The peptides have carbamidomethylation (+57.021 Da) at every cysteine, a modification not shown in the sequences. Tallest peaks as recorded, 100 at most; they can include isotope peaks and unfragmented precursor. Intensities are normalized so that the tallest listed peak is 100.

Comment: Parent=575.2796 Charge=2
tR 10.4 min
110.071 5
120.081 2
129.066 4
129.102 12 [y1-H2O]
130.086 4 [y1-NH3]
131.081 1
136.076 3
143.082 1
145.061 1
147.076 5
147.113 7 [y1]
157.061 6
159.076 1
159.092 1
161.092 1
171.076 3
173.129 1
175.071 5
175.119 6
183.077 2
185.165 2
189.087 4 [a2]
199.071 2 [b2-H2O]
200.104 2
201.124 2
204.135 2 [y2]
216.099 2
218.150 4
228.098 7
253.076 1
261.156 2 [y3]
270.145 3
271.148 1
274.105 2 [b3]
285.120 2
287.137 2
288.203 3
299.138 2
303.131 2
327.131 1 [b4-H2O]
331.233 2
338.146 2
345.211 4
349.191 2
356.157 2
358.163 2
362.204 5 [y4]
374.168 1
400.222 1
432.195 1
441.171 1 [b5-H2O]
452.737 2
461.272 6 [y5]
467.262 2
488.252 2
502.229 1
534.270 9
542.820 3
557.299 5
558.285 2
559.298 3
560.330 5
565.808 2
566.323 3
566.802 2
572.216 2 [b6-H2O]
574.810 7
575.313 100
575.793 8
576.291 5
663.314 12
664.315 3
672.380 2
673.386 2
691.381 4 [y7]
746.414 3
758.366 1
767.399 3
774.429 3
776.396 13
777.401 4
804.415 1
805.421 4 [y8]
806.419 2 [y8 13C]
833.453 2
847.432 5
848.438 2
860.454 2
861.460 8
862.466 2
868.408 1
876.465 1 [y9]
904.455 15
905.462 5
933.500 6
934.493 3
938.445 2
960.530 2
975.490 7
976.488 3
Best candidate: ESGANMVVTGGK (near certain, 99%)
Elemental formula: C46H80N14O18S | Monoisotopic mass: 1148.5496 Da | Error: -4.3 ppm | Share of listed intensity explained: 14% | Backbone bonds with an ion: 8 of 11

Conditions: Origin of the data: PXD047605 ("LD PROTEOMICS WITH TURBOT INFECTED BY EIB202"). Sample origin: Scophthalmus maximus. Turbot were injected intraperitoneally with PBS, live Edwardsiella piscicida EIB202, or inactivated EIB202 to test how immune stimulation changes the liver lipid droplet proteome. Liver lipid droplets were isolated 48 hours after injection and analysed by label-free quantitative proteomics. Experimental condition: material: liver lipid droplets; time: 48 hours post-injection; treatment: PBS injection (control). Digestion was done with trypsin. Spectra from Q Exactive HF, fragmentation method HCD.